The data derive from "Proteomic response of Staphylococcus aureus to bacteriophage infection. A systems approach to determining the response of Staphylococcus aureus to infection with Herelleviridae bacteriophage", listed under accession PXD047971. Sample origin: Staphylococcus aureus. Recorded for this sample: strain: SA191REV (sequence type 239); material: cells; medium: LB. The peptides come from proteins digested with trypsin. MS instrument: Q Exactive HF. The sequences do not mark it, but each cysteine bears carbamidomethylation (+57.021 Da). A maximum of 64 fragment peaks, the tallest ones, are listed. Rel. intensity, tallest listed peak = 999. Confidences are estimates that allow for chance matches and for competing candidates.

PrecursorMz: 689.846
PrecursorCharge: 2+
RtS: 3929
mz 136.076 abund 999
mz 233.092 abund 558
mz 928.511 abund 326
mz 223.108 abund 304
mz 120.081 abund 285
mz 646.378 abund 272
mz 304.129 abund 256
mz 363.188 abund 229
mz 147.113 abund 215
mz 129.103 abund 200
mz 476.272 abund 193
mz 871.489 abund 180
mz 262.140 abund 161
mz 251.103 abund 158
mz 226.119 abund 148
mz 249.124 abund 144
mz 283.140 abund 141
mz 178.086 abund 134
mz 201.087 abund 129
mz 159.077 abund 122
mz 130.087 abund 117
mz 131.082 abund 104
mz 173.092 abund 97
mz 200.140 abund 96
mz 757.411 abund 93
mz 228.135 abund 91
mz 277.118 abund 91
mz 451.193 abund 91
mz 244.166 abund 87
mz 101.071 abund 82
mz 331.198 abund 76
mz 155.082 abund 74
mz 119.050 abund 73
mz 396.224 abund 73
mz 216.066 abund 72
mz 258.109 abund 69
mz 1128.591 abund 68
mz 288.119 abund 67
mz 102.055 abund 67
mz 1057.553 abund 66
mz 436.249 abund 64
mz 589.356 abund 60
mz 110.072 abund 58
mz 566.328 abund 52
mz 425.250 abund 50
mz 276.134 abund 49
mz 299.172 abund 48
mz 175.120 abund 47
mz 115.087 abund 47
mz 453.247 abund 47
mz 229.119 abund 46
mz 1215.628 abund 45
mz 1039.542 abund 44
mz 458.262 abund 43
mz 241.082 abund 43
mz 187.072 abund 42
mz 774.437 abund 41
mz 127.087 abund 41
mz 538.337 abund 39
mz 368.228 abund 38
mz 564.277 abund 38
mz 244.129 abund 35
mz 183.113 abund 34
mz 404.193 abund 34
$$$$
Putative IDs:
- YSAEGPQGLLTDK - high
PTMs: none | Bond coverage: 12 of 12 | Organism: Staphylococcus aureus | Order not shown by the fragments: none
Fragment annotation:
- 136.076: immonium Y
- 233.092: b2-H2O
- 928.511: y9
- 223.108: a2
- 646.378: y6
- 304.129: b3-H2O
- 363.188: y3
- 147.113: y1
- 129.103: y1-H2O
- 476.272: y4
- 871.489: y8
- 262.140: y2
- 251.103: b2
- 226.119: int PQ
- 283.140: int GPQ
- 201.087: int AE
- 159.077: int SA
- 130.087: y1-NH3
- 131.082: int SA-CO
- 173.092: int AE-CO
- 757.411: y7-NH3
- 101.071: immonium Q
- 155.082: int GP
- 396.224: int PQGL
- 258.109: int AEG
- 1128.591: y11
- 288.119: int SAE
- 102.055: immonium E
- 1057.553: y10
- 436.249: y8²⁺
- 589.356: y5
- 299.172: int QGL
- 1215.628: y12
- 1039.542: y10-H2O
- 458.262: y4-H2O
- 187.072: int EG
- 774.437: y7
- 127.087: int GP-CO
- 244.129: y2-H2O